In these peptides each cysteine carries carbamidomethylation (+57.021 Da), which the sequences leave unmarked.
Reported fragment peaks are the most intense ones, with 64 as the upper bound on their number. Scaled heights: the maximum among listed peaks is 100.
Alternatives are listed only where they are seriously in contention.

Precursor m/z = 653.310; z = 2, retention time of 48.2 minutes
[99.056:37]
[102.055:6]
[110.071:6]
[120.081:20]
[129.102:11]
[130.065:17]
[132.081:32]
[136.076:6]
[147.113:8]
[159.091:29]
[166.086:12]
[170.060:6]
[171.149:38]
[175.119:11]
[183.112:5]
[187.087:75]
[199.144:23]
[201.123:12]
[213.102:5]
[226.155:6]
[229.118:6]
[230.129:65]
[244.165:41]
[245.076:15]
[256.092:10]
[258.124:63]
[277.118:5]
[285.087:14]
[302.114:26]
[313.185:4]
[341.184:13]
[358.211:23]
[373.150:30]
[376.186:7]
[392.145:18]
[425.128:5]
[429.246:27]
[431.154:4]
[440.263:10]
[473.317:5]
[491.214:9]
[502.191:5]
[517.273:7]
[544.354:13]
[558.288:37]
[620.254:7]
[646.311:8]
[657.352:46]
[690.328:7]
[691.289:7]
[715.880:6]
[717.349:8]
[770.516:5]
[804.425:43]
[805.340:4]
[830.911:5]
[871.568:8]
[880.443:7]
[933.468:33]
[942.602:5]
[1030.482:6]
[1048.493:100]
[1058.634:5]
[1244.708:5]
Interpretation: AWDEFVEANPK
Confidence: high
Not ruled out: none
Calculated monoisotopic mass: 1304.6037 Da
Intensity explained: 62%
Bonds covered: 9 of 10
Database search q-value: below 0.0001
Taxon: Sordaria macrospora
Neutral mass: 1304.605 Da
Stretches of unproven order: A1-W2
What each peak is: immonium E 102.06, immonium F 120.08, y1-H2O 129.10, y1 147.11, immonium W 159.09, internal-VE-CO 201.12, y2-H2O 226.16, internal-VE 229.12, a2 230.13, y2 244.17, internal-DE 245.08, b2 258.12, internal-EF 277.12, internal-WD 302.11, y3-NH3 341.18, y3 358.21, b3 373.15, internal-EFV 376.19, internal-DEF 392.15, y4 429.25, internal-WDE 431.15, internal-DEFV 491.21, b4 502.19, y5 558.29, y6 657.35, y7 804.43, y8 933.47, y9-H2O 1030.48, y9 1048.49

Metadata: Sample from Sordaria macrospora. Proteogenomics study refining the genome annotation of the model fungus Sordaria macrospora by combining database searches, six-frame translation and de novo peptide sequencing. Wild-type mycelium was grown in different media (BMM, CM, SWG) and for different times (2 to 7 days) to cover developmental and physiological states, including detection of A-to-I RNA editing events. The sample: strain: R19027 (wild type); genotype: wild type; genome: PRJNA391581; material: mycelium; time: 7 days; medium: BMM liquid medium; method: trypsin digestion, pH 8. Peptides were generated by digestion with trypsin.